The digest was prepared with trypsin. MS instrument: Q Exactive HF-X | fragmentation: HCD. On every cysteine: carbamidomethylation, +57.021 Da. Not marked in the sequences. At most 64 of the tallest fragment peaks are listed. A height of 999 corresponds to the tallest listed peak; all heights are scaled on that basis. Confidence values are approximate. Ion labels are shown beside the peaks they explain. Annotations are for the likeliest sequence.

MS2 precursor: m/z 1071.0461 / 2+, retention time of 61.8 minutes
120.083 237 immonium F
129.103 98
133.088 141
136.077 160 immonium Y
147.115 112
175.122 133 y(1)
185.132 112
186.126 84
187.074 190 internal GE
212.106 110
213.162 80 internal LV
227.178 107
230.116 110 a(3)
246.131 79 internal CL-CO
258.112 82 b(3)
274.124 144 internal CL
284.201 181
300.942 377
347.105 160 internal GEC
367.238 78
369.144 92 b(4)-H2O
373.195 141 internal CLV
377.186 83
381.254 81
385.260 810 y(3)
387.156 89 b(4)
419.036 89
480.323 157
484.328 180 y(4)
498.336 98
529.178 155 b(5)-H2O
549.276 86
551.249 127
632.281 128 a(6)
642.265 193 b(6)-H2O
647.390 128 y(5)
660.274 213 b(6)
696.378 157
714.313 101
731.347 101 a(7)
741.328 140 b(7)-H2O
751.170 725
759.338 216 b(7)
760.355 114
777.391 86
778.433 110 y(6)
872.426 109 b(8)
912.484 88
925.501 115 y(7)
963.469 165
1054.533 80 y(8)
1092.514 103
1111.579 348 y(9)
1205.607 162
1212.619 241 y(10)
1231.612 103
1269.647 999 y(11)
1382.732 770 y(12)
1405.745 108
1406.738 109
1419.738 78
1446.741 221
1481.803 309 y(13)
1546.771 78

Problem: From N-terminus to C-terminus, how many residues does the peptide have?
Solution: Number of residues: 19.

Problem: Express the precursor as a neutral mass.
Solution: 2140.078 Da; that is (m/z − 1.00728) times 2.

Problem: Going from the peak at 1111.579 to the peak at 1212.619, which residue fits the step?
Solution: Peak-to-peak difference 101.040; matches threonine (T), residue mass 101.048.

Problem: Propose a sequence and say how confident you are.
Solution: EAGECLVLGTGEFMYVPLR 90%

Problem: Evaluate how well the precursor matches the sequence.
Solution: We calculate m/z 1071.0239, so the error is +20.7 ppm.

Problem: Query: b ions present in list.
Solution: b3, b4, b6, b7 and b8.

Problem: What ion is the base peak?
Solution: m/z 1269.647 is y(11): the last 11 residues (GTGEFMYVPLR), charge 1+.

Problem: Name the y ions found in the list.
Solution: y1, y3, y4, y5, y6, y7, y8, y9, y10, y11, y12 and y13.